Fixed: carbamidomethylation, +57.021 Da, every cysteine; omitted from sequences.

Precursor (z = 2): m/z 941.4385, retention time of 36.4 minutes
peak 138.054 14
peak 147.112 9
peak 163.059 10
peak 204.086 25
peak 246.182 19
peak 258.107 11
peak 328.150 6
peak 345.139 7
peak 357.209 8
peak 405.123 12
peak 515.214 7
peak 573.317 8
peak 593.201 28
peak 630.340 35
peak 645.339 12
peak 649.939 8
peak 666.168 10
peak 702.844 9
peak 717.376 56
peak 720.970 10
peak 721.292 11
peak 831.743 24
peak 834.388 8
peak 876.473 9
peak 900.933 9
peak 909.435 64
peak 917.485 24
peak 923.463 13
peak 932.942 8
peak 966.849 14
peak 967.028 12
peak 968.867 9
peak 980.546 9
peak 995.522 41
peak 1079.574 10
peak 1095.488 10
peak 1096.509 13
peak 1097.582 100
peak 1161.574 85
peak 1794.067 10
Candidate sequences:
#1 STSSDDKPM[+15.9949]SISGPTEVK	0.99
PTMs: oxidation on M9
Monoisotopic mass: 1880.8673 Da
Precursor mass error: -2.6 ppm
Share of listed intensity explained: 64%
Bond coverage: 9 of 17
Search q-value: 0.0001
Precursor neutral mass: 1880.862 Da
Order not fixed by the main ion series: S1-D5, P8-M9, S10-I11, P14-E16
Assignments: 147.112: y1 | 246.182: y2 | 258.107: b3-H2O | 328.150: internal PTE | 345.139: b4-H2O | 357.209: y3-H2O | 405.123: internal SSDD | 573.317: y5 | 593.201: b6 | 630.340: y6 | 645.339: y12(2+) | 702.844: y13(2+) | 717.376: y7 | 721.292: b7 | 909.435: precursor-CH4SO(2+) | 917.485: y9 | 1097.582: y11-CH4SO | 1161.574: y11

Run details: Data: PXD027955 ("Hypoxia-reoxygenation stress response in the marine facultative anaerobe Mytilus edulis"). The sample analysed here came from Mytilus edulis. Recorded for this sample: material: digestive gland mitochondria; extract: phosphoprotein enrichment; treatment: normoxic control. Proteins were subjected to digestion with trypsin. Measurements were performed with Q Exactive as the instrument.